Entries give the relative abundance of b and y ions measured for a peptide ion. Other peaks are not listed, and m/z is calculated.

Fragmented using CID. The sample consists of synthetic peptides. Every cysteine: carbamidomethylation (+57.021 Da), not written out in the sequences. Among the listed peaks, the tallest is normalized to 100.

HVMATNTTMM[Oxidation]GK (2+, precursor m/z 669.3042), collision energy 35
1101.4738 [100] "y10"
237.1346 [25] "b2"
970.4332 [18] "y9"
899.3961 [12] "y8"
1200.5421 [10] "y11"
798.3484 [6] "y7"
439.2122 [5] "b4"
583.2578 [4] "y5"
1134.4740 [4] "b10"
368.1751 [3] "b3"
351.1697 [3] "y3"
482.2101 [3] "y4"
987.4387 [3] "b9"
540.2599 [3] "b5"
654.3028 [2] "b6"
684.3055 [2] "y6"
755.3505 [2] "b7"
856.3982 [2] "b8"
600.7747 [2] "y11^2"
1191.4955 [1] "b11"
551.2405 [1] "y10^2"
485.7202 [1] "y9^2"
596.2514 [1] "b11^2"
204.1343 [1] "y2"
567.7407 [1] "b10^2"
494.2230 [1] "b9^2"
378.1789 [1] "b7^2"
399.6779 [1] "y7^2"

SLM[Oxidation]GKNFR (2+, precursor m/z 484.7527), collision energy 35
384.6947 [100] "y6^2"
621.3467 [45] "y5"
768.3821 [21] "y6"
436.2303 [17] "y3"
201.1234 [15] "b2"
441.2367 [8] "y7^2"
564.3253 [5] "y4"
322.1874 [5] "y2"
175.1190 [4] "y1"
348.1588 [3] "b3"
794.3865 [3] "b7"
533.2752 [2] "b5"
405.1802 [2] "b4"
647.3181 [1] "b6"
282.6663 [1] "y4^2"
311.1770 [1] "y5^2"
397.6969 [1] "b7^2"
267.1412 [1] "b5^2"
881.4662 [1] "y7"

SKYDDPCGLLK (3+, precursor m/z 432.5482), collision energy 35
344.1965 [100] "y6^2"
609.2515 [43] "b5"
575.2659 [23] "b10^2"
305.1294 [22] "b5^2"
687.3858 [20] "y6"
540.7551 [18] "y9^2"
590.3331 [14] "y5"
260.1969 [11] "y2"
401.7100 [10] "y7^2"
518.7239 [9] "b9^2"
353.6558 [9] "b6^2"
147.1128 [7] "y1"
494.2245 [7] "b4"
216.1343 [6] "b2"
373.2809 [4] "y3"
379.1976 [3] "b3"
604.8026 [3] "y10^2"
462.1818 [3] "b8^2"
247.6159 [2] "b4^2"
706.3043 [1] "b6"
459.2235 [1] "y8^2"
215.6548 [1] "y4^2"
1036.4404 [1] "b9"
295.6702 [1] "y5^2"
187.1441 [1] "y3^2"
802.4128 [1] "y7"
866.3349 [1] "b7"
923.3564 [1] "b8"
430.3024 [1] "y4"
190.1024 [1] "b3^2"
917.4397 [1] "y8"

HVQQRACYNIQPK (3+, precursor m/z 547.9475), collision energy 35
703.3539 [100] "y11^2"
579.2671 [23] "b9^2"
699.8384 [23] "b11^2"
752.8881 [19] "y12^2"
244.1656 [14] "y2"
635.8091 [13] "b10^2"
237.1346 [11] "b2"
639.3246 [6] "y10^2"
440.7140 [4] "b7^2"
522.2456 [2] "b8^2"
493.2518 [2] "b4"
762.4145 [1] "y6"
575.2953 [1] "y9^2"
599.3511 [1] "y5"
922.4451 [1] "y7"
325.1801 [1] "b5^2"
485.3082 [1] "y4"
372.2242 [1] "y3"
360.6986 [1] "b6^2"
993.4822 [1] "y8"
720.3900 [1] "b6"
748.3648 [1] "b12^2"
365.1932 [1] "b3"
1270.6110 [1] "b10"
1043.4840 [1] "b8"
649.3528 [1] "b5"
880.4207 [1] "b7"
1157.5269 [1] "b9"
497.2448 [1] "y8^2"
300.1792 [1] "y5^2"
1277.6420 [1] "y10"
183.1002 [1] "b3^2"
1149.5834 [1] "y9"
243.1577 [1] "y4^2"
1398.6696 [1] "b11"

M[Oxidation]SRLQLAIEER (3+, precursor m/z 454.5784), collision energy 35
433.2041 [100] "y3"
546.2882 [84] "y4"
408.7234 [71] "b7^2"
373.2049 [45] "b6^2"
617.3253 [40] "y5"
316.6629 [23] "b5^2"
632.3185 [18] "b5"
273.6477 [15] "y4^2"
304.1616 [14] "y2"
465.2655 [13] "b8^2"
816.4396 [13] "b7"
730.4094 [12] "y6"
745.4025 [9] "b6"
309.1663 [9] "y5^2"
365.7083 [8] "y6^2"
607.8462 [7] "y10^2"
529.7868 [5] "b9^2"
391.1758 [5] "b3"
564.3302 [4] "y9^2"
429.7376 [4] "y7^2"
504.2599 [3] "b4"
175.1190 [2] "y1"
486.2797 [1] "y8^2"
594.3081 [1] "b10^2"
217.1057 [1] "y3^2"
252.6336 [1] "b4^2"
235.0747 [1] "b2"
929.5237 [1] "b8"
196.0916 [1] "b3^2"
858.4680 [1] "y7"
971.5520 [1] "y8"
1058.5663 [1] "b9"

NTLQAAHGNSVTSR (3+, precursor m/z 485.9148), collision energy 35
620.8233 [100] "y12^2"
564.2812 [33] "y11^2"
464.7334 [18] "y9^2"
216.0979 [14] "b2"
363.1987 [9] "y3"
500.2520 [6] "y10^2"
329.1819 [6] "b3"
547.2729 [5] "b11^2"
454.2227 [4] "b9^2"
429.2148 [4] "y8^2"
462.2671 [3] "y4"
671.3471 [2] "y13^2"
663.3420 [2] "y6"
457.2405 [2] "b4"
549.2991 [2] "y5"
497.7387 [2] "b10^2"
720.3635 [2] "y7"
528.2776 [1] "b5"
599.3148 [1] "b6"
368.6905 [1] "b7^2"
597.7968 [1] "b12^2"
397.2012 [1] "b8^2"
275.1532 [1] "y5^2"
360.6854 [1] "y7^2"
641.3127 [1] "b13^2"
793.3951 [1] "b8"
231.6372 [1] "y4^2"
262.1510 [1] "y2"
907.4380 [1] "b9"
175.1190 [1] "y1"
182.1030 [1] "y3^2"
994.4701 [1] "b10"
736.3737 [1] "b7"
1093.5385 [1] "b11"

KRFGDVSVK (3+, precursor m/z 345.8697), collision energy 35
454.2534 [100] "y8^2"
333.2133 [76] "y3"
445.2481 [63] "b8^2"
432.2718 [58] "b3"
432.2816 [58] "y4"
147.1128 [38] "y1"
302.6637 [34] "b5^2"
302.6687 [34] "y6^2"
395.7140 [17] "b7^2"
489.2932 [17] "b4"
376.2029 [11] "y7^2"
246.1812 [11] "y2"
216.6395 [10] "b3^2"
216.6445 [10] "y4^2"
352.1979 [8] "b6^2"
167.1103 [7] "y3^2"
604.3202 [6] "b5"
604.3301 [6] "y6"
547.3086 [6] "y5"
703.3886 [5] "b6"
285.2033 [4] "b2"
274.1579 [3] "y5^2"
245.1503 [3] "b4^2"
143.1053 [2] "b2^2"
751.3985 [2] "y7"
790.4206 [1] "b7"

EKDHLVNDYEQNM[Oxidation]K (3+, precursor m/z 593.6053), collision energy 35
665.2923 [100] "y5"
536.2497 [66] "y4"
828.3557 [54] "y6"
476.2302 [40] "b8^2"
529.2164 [36] "y8^2"
557.7618 [33] "b9^2"
408.1911 [24] "y3"
622.2831 [22] "b10^2"
414.6815 [20] "y6^2"
1057.4255 [19] "y8"
943.3826 [17] "y7"
816.8516 [16] "b13^2"
578.7506 [15] "y9^2"
722.3832 [15] "b6"
761.3356 [13] "y12^2"
472.1949 [13] "y7^2"
635.2926 [11] "y10^2"
623.3148 [11] "b5"
686.3124 [8] "b11^2"
418.7167 [8] "b7^2"
294.1482 [6] "y2"
510.2307 [6] "b4"
703.8221 [5] "y11^2"
333.1498 [5] "y5^2"
951.4531 [4] "b8"
743.3339 [4] "b12^2"
836.4261 [4] "b7"
825.3831 [3] "y13^2"
361.6952 [3] "b6^2"
258.1448 [3] "b2"
268.6285 [3] "y4^2"
373.1718 [2] "b3"
187.0895 [2] "b3^2"
312.1610 [2] "b5^2"
1114.5164 [1] "b9"
1156.4939 [1] "y9"
1243.5590 [1] "b10"
255.6190 [1] "b4^2"
1371.6176 [1] "b11"